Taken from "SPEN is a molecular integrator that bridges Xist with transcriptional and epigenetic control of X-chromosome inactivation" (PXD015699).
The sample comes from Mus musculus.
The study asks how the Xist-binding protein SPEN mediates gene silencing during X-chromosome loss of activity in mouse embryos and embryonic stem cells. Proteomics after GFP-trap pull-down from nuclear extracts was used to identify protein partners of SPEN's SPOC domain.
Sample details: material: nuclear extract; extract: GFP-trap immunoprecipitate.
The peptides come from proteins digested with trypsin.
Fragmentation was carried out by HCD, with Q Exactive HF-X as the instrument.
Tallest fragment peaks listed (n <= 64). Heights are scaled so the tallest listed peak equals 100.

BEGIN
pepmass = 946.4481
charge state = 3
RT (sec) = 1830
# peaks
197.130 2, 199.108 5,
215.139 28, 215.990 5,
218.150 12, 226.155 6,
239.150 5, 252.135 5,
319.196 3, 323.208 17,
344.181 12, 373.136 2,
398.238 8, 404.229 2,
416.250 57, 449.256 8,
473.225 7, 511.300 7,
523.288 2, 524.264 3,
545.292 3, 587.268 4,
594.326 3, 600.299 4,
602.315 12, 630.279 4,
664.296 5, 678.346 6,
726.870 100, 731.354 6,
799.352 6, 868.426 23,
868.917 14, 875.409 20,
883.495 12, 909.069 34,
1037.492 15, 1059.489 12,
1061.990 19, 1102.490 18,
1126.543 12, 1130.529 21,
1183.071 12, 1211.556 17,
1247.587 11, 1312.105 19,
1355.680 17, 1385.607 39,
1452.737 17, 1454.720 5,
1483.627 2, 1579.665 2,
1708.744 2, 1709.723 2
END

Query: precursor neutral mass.
In daltons, 2836.322, from (m/z − 1.00728) × 3.

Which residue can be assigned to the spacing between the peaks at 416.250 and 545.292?
Between the peaks lies a gap of 129.042, matching glutamate (E), for which the residue mass is 129.043.

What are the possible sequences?
TLEENKEEEGPEPPKAEAQEGEPTAK
Conf.: confident

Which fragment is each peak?
- b2-H2O, 197.130
- internal-PT, 199.108
- b2, 215.139
- y2, 218.150
- internal-PK, 226.155
- y3, 319.196
- internal-PPK, 323.208
- b3, 344.181
- internal-EEN, 373.136
- y4-H2O, 398.238
- y4, 416.250
- b4, 473.225
- internal-PPKAE, 523.288
- y5, 545.292
- b5, 587.268
- internal-PPKAEA, 594.326
- y6, 602.315
- y13++, 678.346
- y14++, 726.870
- y7, 731.354
- y17++, 868.426
- y10, 1059.489
- y20++, 1061.990
- b9, 1102.490
- y11, 1130.529
- y22++, 1183.071
- b22++, 1211.556
- y23++, 1247.587
- y24++, 1312.105
- y13, 1355.680
- b12, 1385.607
- y14, 1452.737

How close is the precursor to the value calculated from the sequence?
The theoretical value, m/z 946.4490, yields a relative error of -0.9 ppm.

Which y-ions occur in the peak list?
y2, y3, y4, y5, y6, y7, y10, y11, y13, y14, y17, y20, y22, y23 and y24.

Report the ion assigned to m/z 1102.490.
The ion b9 accounts for m/z 1102.490: the first 9 residues (TLEENKEEE), charge 1+.

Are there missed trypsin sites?
Yes, 2: after K6 and K15.